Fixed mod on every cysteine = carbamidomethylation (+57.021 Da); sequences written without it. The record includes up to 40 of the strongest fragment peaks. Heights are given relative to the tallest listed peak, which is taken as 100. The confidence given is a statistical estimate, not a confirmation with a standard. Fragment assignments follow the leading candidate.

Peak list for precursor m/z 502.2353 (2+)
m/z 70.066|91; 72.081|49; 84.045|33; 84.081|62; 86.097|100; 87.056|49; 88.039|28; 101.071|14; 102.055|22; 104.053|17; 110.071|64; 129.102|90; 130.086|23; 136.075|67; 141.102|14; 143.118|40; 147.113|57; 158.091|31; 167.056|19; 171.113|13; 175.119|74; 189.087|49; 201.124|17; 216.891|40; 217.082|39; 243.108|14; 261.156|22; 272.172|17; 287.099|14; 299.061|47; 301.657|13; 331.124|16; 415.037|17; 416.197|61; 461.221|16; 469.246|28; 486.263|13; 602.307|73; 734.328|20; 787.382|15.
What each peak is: y1 +R at 175.119 | y5 at 602.307 | y5++ at 301.657 | y7 +NA at 787.382 | b2 +SE at 217.082 | b3 +N at 331.124 | y1-NH3 at 158.091 | a2 at 189.087 | imm P at 70.066 | imm E-H2O at 84.045 | imm L/I at 86.097 | imm N at 87.056 | imm E at 102.055
Matches:
- SENAPLCGR (0.95)
Mods: only the fixed ones | Mass error: +0.8 ppm | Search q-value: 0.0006 | Residues whose order the peaks leave open: S1-E2, P5-G8

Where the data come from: The proteins underwent trypsin digestion. These are HCD spectra acquired on Q Exactive HF-X.